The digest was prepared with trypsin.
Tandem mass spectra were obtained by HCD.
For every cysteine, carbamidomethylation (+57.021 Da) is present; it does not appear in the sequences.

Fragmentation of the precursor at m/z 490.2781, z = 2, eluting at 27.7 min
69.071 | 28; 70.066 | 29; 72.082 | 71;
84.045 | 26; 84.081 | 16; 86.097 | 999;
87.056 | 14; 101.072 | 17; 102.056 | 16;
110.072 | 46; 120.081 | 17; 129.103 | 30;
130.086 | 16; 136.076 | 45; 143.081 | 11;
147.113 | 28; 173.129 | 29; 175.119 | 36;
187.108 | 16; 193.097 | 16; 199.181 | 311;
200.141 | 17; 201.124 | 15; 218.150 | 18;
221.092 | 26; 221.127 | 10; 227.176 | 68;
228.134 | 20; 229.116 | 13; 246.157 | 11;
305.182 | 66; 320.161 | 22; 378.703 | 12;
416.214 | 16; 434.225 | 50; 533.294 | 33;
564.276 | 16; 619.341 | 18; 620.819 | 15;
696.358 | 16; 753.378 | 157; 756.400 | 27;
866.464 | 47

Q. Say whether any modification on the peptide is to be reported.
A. No.

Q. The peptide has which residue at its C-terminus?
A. Lysine (K)

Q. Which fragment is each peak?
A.
147.113 → y1 +K
218.150 → y2 +A
305.182 → y3 +S
434.225 → y4 +E
533.294 → y5 +V
696.358 → y6 +Y
753.378 → y7 +G
866.464 → y8 +L
227.176 → b2 +IL
129.103 → y1-H2O
130.086 → y1-NH3
200.141 → y2-H2O
201.124 → y2-NH3
416.214 → y4-H2O
199.181 → a2
193.097 → GY-CO internal
221.092 → GY internal
320.161 → GYV internal
72.082 → V immonium
84.045 → E-H2O immonium
84.081 → K-NH3 immonium
86.097 → L/I immonium
102.056 → E immonium
136.076 → Y immonium

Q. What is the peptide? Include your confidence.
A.
- ILGYVESAK [confident]

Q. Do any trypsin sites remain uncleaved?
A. No missed cleavages.

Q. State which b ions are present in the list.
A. b2.

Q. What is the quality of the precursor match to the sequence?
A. The computed m/z is 490.2766; the error is therefore +3.1 ppm.